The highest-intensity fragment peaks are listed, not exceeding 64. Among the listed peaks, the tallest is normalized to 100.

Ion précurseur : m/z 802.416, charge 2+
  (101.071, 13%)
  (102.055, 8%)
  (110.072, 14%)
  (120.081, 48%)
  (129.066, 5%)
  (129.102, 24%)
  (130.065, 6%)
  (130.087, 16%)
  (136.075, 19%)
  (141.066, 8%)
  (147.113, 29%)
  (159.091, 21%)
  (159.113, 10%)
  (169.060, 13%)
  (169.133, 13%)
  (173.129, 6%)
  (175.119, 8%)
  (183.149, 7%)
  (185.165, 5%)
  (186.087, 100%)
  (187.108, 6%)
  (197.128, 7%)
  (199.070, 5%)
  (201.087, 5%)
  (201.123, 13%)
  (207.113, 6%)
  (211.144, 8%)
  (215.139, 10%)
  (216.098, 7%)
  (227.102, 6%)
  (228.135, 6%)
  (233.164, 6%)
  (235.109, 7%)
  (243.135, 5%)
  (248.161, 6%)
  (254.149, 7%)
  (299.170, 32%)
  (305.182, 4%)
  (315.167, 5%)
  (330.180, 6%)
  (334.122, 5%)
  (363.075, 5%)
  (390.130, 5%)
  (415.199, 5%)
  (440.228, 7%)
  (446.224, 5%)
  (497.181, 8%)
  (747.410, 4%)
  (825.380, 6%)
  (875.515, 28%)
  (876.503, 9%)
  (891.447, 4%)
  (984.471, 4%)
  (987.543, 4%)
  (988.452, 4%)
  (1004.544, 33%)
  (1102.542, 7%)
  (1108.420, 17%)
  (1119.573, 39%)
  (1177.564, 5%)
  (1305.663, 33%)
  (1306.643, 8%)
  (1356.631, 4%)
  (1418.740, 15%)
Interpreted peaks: {"y1 +K": 147.113, "y2 +T": 248.161, "y7": 875.515, "y8 +E": 1004.544, "y9 +D": 1119.573, "y10 +W": 1305.663, "y11 +L": 1418.740, "b2 +AN": 186.087, "b3 +L": 299.170, "y1-18": 129.102, "y1-17": 130.087, "y8-17": 987.543, "y9-17": 1102.542, "b2-17": 169.060, "internal PI-28": 183.149, "internal PI": 211.144, "internal NT": 216.098, "internal EP": 227.102, "internal NL": 228.135, "internal LWD": 415.199, "imm. E": 102.055, "imm. F": 120.081, "imm. W": 159.091}
Call: ANLWDEPIRFNTK
ID confidence: 0.99
Other possibilities: n/a
Calculated monoisotopic mass: 1602.8154 Da
Intensity explained: 63%
Cleavages seen: 7 of 12
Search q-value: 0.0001
From protein: Fibroblast growth factor-binding protein 2b isoform X1 (fgfbp2b, A0AC58J152)
Protein's organism: Danio rerio

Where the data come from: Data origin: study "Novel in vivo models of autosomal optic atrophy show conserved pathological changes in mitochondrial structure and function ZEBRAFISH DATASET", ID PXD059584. Sample organism: Danio rerio. Recorded for this sample: material: larval heads. Proteins were subjected to digestion with trypsin. Which instrument? Q Exactive. These are deconvoluted peaks, so an ion of higher charge, the precursor included, can appear at its 1+ m/z.